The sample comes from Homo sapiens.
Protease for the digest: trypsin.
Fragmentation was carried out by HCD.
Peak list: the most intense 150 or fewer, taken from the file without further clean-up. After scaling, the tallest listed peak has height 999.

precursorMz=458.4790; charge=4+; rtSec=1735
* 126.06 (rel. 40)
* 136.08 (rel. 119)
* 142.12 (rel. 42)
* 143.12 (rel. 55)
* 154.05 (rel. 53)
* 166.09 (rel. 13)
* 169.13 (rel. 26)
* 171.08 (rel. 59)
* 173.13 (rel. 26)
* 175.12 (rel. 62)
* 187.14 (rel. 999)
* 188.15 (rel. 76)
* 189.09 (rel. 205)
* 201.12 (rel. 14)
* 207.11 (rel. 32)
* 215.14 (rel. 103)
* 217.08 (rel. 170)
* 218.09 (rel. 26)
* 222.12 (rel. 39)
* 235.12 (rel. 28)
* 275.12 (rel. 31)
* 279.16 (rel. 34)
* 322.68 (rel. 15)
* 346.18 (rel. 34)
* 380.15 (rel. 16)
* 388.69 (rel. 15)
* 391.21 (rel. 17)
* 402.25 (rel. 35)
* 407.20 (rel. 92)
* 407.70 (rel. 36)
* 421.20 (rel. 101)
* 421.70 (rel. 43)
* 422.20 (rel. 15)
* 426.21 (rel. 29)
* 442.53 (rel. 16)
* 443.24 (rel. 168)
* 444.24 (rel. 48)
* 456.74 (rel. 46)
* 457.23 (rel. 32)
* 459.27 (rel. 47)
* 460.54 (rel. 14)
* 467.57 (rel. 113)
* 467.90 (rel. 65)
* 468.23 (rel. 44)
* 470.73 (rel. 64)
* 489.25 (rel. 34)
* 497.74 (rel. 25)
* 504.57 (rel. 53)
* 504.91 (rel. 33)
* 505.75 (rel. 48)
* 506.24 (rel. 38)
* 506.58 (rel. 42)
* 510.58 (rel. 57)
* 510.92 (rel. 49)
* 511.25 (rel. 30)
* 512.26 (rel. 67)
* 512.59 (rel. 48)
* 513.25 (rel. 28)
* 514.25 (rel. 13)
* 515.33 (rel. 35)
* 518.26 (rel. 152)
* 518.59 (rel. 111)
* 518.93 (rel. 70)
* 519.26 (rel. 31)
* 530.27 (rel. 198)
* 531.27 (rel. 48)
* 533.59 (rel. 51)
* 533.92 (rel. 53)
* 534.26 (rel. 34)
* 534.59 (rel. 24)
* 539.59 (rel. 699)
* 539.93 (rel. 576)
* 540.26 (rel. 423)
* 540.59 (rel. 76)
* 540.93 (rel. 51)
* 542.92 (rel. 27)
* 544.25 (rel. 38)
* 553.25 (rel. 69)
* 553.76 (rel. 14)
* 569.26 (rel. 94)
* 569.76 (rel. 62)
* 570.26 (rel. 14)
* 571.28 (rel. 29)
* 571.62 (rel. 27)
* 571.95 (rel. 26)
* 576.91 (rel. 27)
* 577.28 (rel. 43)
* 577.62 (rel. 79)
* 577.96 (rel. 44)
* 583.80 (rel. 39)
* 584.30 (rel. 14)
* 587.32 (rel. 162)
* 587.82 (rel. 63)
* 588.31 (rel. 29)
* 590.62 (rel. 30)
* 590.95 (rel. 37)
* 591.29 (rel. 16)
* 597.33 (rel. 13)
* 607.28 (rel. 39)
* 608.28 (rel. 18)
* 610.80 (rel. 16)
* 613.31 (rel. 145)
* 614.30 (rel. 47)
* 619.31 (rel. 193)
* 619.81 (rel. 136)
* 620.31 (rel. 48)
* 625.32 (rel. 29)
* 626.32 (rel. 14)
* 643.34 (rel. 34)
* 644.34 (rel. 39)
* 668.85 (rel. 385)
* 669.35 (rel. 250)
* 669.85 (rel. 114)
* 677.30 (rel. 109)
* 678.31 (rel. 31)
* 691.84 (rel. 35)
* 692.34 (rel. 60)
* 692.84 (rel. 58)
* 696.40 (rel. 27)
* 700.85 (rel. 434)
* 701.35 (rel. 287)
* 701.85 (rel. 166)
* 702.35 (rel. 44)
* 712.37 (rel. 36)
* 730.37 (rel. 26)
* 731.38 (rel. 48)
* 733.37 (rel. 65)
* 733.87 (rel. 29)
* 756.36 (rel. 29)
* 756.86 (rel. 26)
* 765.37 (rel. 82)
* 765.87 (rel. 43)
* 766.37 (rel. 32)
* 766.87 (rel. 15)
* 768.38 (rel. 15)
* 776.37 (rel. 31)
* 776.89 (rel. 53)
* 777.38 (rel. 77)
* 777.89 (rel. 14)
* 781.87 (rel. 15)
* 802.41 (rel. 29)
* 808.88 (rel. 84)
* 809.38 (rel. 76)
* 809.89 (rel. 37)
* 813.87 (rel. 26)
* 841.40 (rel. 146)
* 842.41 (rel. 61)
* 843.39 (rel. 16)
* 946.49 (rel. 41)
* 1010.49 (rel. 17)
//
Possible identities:
1) TLSEYARPHVM[+15.9949]SPGNR [0.99]
Modifications: oxidation on M11
Formula: C77H123N25O25S
Bond coverage: 13 of 15
Source protein: Atrophin-1 (ATN1, P54259)
Order taken from the database: P8-H9, G14-N15
Fragment annotation: 175.12 y1+ | 346.18 y3+ | 443.24 y4+ | 222.12 y4++ | 530.27 y5+ | 677.30 y6+ | 776.37 y7+ | 388.69 y7++ | 1010.49 y9+ | 505.75 y9++ | 583.80 y10++ | 619.31 y11++ | 700.85 y12++ | 467.57 y12+++ | 765.37 y13++ | 510.58 y13+++ | 808.88 y14++ | 539.59 y14+++ | 577.28 y15+++ | 215.14 b2+ | 426.21 y4-NH3+ | 512.26 y5-H2O+ | 613.31 y6-CH4SO+ | 712.37 y7-CH4SO+ | 946.49 y9-CH4SO+ | 587.32 y11-CH4SO++ | 610.80 y11-NH3++ | 668.85 y12-CH4SO++ | 691.84 y12-H2O++ | 692.34 y12-NH3++ | 733.37 y13-CH4SO++ | 756.36 y13-H2O++ | 776.89 y14-CH4SO++ | 187.14 a2+ | 173.13 internal LS-CO | 189.09 internal SE-CO | 201.12 internal LS | 217.08 internal SE | 235.12 internal PH | 380.15 internal SEY | 391.21 internal YAR | 136.08 Y immonium | 188.15 a2+ iso1 | 218.09 internal SE iso1 | 444.24 y4+ iso1 | 467.90 y12+++ iso1 | 468.23 y12+++ iso2 | 506.24 y9++ iso1 | 510.92 y13+++ iso1 | 511.25 y13+++ iso2 | 531.27 y5+ iso1 | 539.93 y14+++ iso1 | 540.26 y14+++ iso2 | 540.59 y14+++ iso3 | 584.30 y10++ iso1 | 587.82 y11-CH4SO++ iso1 | 614.30 y6-CH4SO+ iso1 | 619.81 y11++ iso1 | 620.31 y11++ iso2 | 669.35 y12-CH4SO++ iso1 | 669.85 y12-CH4SO++ iso2 | 678.31 y6+ iso1 | 692.84 y12-NH3++ iso1 | 701.35 y12++ iso1 | 701.85 y12++ iso2 | 702.35 y12++ iso3 | 733.87 y13-CH4SO++ iso1 | 756.86 y13-H2O++ iso1 | 765.87 y13++ iso1 | 766.37 y13++ iso2 | 766.87 y13++ iso3 | 777.38 y14-CH4SO++ iso1 | 777.89 y14-CH4SO++ iso2 | 809.38 y14++ iso1 | 809.89 y14++ iso2